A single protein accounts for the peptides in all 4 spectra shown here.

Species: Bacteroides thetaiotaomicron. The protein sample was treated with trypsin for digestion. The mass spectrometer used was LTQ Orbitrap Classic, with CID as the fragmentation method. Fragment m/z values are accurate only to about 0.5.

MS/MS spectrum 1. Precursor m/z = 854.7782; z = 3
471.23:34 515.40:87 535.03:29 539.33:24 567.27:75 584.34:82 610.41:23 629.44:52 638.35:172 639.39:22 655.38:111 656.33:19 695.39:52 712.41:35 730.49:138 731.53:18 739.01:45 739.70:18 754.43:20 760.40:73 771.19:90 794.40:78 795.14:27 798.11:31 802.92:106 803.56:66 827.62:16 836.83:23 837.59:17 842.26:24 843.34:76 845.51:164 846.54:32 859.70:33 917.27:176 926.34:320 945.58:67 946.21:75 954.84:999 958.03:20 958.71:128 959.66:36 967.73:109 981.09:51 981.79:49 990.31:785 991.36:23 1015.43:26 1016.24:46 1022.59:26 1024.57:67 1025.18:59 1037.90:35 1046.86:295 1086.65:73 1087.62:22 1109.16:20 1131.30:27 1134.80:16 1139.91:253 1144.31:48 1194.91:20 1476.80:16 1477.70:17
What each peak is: 515.40 -> y5, 629.44 -> y6, 730.49 -> y7, 845.51 -> y8, 1086.65 -> y10, 771.19 -> y14++, 926.34 -> y17++, 954.84 -> y18++, 990.31 -> y19++, 1046.86 -> y20++, 1139.91 -> y21++, 471.23 -> b4, 584.34 -> b5, 655.38 -> b6, 1022.59 -> b10, 1476.80 -> b14, 739.01 -> b14++, 802.92 -> b15++, 859.70 -> b16++, 967.73 -> b18++, 1024.57 -> b19++, 1144.31 -> b22++, 1194.91 -> b23++, 945.58 -> y18-H2O++, 981.09 -> y19-H2O++, 638.35 -> b6-NH3, 695.39 -> b7-NH3, 917.27 -> b17++ or y17-H2O++, 958.71 -> y9 or b18-H2O++, 639.39 -> b6-NH3 isotope, 656.33 -> b6 isotope, 731.53 -> y7 isotope, 846.54 -> y8 isotope, 1087.62 -> y10 isotope, 1477.70 -> b14 isotope
Shortlist:
  GNIWLAGPNVGHFLQIDTNPAATR, 0.99

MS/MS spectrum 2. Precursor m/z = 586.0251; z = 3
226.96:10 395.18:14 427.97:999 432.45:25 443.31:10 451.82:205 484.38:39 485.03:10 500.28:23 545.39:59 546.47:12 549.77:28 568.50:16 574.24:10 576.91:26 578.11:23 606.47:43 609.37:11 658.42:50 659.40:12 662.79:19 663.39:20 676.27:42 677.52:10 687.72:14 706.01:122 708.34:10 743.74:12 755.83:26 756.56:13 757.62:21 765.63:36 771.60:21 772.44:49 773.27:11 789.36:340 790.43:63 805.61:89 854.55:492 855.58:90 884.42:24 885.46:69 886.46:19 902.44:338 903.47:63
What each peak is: 432.45 -> y4, 545.39 -> y5, 757.62 -> y7, 854.55 -> y8, 427.97 -> y8++, 484.38 -> y9++, 765.63 -> y14++, 676.27 -> b6, 789.36 -> b7, 902.44 -> b8, 451.82 -> b8++, 500.28 -> b9++, 549.77 -> b10++, 606.47 -> b11++, 805.61 -> b15++, 772.44 -> b7-NH3, 885.46 -> b8-NH3, 546.47 -> y5 isotope, 773.27 -> b7-NH3 isotope, 790.43 -> b7 isotope, 855.58 -> y8 isotope, 886.46 -> b8-NH3 isotope, 903.47 -> b8 isotope
Shortlist:
  LINYTALIPVLIDAVK, 0.99

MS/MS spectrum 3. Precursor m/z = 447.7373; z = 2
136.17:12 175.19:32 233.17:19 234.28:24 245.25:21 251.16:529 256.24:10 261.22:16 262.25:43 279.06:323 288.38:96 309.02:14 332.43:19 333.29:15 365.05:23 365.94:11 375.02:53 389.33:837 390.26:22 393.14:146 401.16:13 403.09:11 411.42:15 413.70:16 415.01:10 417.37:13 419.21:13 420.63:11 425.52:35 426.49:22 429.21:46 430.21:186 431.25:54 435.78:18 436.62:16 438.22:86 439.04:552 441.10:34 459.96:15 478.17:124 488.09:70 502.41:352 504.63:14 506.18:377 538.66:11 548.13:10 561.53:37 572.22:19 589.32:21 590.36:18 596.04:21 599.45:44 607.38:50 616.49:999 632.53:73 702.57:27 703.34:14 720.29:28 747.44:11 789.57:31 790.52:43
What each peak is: 175.19 -> y1, 288.38 -> y2, 389.33 -> y3, 502.41 -> y4, 616.49 -> y5, 279.06 -> b2, 393.14 -> b3, 506.18 -> b4, 607.38 -> b5, 720.29 -> b6, 599.45 -> y5-NH3, 589.32 -> b5-H2O, 251.16 -> a2, 439.04 -> prec-H2O++
Shortlist:
  DYNITLR, 0.99

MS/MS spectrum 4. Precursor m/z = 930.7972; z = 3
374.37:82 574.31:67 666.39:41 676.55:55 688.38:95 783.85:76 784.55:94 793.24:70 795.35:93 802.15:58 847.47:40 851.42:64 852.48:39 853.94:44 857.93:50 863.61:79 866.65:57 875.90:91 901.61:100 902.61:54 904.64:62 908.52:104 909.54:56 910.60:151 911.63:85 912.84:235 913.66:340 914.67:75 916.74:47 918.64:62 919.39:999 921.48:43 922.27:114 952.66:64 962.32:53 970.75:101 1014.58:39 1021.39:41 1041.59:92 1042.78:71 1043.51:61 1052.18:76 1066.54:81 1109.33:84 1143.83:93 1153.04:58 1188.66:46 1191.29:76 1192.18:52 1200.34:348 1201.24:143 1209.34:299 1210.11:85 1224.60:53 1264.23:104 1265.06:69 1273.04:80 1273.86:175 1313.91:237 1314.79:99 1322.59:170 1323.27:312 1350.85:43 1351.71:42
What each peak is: 374.37 -> y3, 574.31 -> y5, 688.38 -> y6, 851.42 -> y7, 952.66 -> y8, 1066.54 -> y9, 1224.60 -> y11, 802.15 -> y14++, 875.90 -> y15++, 1041.59 -> b9, 1188.66 -> b10, 676.55 -> b11++, 783.85 -> b13++, 970.75 -> b17++, 1052.18 -> b18++, 1109.33 -> b19++, 1209.34 -> b21++, 1273.04 -> b22++, 1322.59 -> b23++, 1200.34 -> b21-H2O++, 1264.23 -> b22-H2O++, 1313.91 -> b23-H2O++, 852.48 -> y7 isotope, 1042.78 -> b9 isotope
Shortlist:
  IASHYDQIIFYNTGTNTYNSIQVK, 0.99

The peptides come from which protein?
Tail fiber domain-containing protein (GAN91_03070, A0A1G1U954).

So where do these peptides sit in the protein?
DYNITLR (48-54), GNIWLAGPNVGHFLQIDTNPAATR (55-78), IASHYDQIIFYNTGTNTYNSIQVK (79-102), LINYTALIPVLIDAVK (181-196).

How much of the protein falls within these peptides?
The peptides include 71 of the 210 residues of the protein (34%).